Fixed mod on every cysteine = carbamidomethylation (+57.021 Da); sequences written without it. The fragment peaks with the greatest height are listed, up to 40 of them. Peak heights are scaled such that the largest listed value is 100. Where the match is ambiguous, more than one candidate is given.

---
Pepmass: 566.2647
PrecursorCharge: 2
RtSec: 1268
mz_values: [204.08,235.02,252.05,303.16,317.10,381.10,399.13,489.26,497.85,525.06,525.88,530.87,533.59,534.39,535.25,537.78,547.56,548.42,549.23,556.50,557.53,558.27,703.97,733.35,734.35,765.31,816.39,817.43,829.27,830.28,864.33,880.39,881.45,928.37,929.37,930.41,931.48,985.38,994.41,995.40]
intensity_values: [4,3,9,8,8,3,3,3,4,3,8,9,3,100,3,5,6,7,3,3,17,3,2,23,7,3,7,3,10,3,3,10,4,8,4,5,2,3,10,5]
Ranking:
1. HNM[Oxidation]PFGEVGK, 99%
Mods: oxidation on M3; Elemental formula: C49H74N14O15S; Calculated mass: 1130.5179 Da; Share of listed intensity explained: 43%; Bond coverage: 7 of 9; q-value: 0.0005; Source protein: Dye-decolorizing peroxidase (dyp, I6Y4U9); Protein positions: 241-250; Measured neutral mass: 1130.515 Da; Residues the ladder does not order: P4-F5, G6-E7
Fragment ions:
204.08,y2
303.16,y3
489.26,y5
733.35,y7
880.39,y8
994.41,y9
497.85,y9²⁺
252.05,b2
399.13,b3
829.27,b7
928.37,b8
985.38,b9
235.02,b2-NH3
381.10,b3-H2O
557.53,prec-H2O²⁺
734.35,y7 isotope
830.28,b7 isotope
881.45,y8 isotope
929.37,b8 isotope
995.40,y9 isotope

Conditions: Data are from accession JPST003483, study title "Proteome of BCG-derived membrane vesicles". The sample material stems from Mycobacterium tuberculosis variant bovis BCG. Experimental condition: strain: BCG; material: membrane vesicles; extract: SDS-PAGE in-gel tryptic digest. Protease: trypsin. The measurements were made on LTQ Orbitrap Velos Pro. Expect fragment mass errors of up to 0.5 m/z.